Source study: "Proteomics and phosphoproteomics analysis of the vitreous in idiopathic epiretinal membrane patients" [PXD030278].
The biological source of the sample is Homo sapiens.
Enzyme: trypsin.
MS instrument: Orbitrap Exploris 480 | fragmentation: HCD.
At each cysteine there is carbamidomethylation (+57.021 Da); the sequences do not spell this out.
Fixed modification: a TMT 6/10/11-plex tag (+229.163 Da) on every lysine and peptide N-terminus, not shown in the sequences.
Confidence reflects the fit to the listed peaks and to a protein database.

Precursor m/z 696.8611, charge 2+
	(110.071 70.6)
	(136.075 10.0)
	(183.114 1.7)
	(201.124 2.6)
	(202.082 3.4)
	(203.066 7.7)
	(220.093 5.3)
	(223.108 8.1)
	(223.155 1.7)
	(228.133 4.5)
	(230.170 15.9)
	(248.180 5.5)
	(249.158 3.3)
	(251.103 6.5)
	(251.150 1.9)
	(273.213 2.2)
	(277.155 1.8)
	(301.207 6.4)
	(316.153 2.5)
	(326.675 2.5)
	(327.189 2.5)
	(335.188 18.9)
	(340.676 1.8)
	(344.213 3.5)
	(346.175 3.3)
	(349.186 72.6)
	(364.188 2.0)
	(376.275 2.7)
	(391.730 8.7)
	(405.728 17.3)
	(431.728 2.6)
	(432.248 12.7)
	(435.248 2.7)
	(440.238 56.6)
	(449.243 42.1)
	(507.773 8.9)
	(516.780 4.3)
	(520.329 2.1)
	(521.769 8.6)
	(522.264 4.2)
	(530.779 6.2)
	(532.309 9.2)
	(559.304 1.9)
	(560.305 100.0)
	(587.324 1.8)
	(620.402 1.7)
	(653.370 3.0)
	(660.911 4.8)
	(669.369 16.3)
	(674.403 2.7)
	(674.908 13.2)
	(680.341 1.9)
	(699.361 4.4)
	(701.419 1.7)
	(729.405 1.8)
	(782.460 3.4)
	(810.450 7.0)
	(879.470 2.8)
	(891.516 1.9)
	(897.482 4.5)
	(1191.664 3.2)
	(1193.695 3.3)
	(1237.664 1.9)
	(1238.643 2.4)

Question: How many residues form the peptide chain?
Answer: 10 residues long.

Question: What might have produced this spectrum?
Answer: AMQHISYLNS
Confidence: 99%

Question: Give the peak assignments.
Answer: b3 (560.305) | H immonium (110.071) | b6-H2O 2+ (440.238) | b6 2+ (449.243) | b5 2+ (405.728) | cleaved tag (230.170) | b2 (432.248) | Y immonium (136.075) | a3 (532.309) | b7-H2O 2+ (521.769) | internal-SY-CO (223.108) | y2-NH3 (203.066) | b5 (810.450) | internal-SY (251.103) | b1 (301.207) | b7 2+ (530.779) | y2 (220.093) | b6 (897.482) | internal-LN (228.133) | b7-NH3 2+ (522.264) | a5 (782.460) | y2-H2O (202.082) | internal-ISY-H2O (346.175) | internal-YL-CO (249.158) | b6-H2O (879.470) | internal-IS (201.124) | y3-NH3 (316.153) | a1 (273.213) | internal-ISY (364.188) | b4-NH3 (680.341) | internal-HI (251.150) | internal-YL (277.155) | internal-IS-H2O (183.114) | internal-HI-CO (223.155)

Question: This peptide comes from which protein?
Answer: Calsyntenin-1 (CLSTN1, O94985), residues 601 to 610.

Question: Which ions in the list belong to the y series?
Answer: y2.

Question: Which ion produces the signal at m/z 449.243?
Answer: The signal at m/z 449.243 is annotated b6 2+: the first 6 residues (AMQHIS), charge 2+.